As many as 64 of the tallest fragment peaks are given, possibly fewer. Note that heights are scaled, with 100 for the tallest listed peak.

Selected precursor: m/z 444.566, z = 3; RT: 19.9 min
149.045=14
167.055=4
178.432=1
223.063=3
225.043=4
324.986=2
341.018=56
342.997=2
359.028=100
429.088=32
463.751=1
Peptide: LYEPPAEKEQK (confidence 0.45) or none of these (confidence 0.55)
What each peak is:
m/z 463.751: y8^2

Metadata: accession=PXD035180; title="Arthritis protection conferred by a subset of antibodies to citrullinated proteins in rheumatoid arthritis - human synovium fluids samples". The sample material stems from Homo sapiens. Immunoprecipitated proteins in 2 M urea, reduced with DTT, alkylated with iodoacetamide, digested with LysC then trypsin, C18 desalted. Label-free nanoLC 80 min gradient on Orbitrap Fusion Lumos. Sample conditions: material: synovial fluid, immunoprecipitated; clinical group: rheumatoid arthritis. Digestion enzyme: trypsin. Run on Orbitrap Fusion Lumos, fragmented with HCD.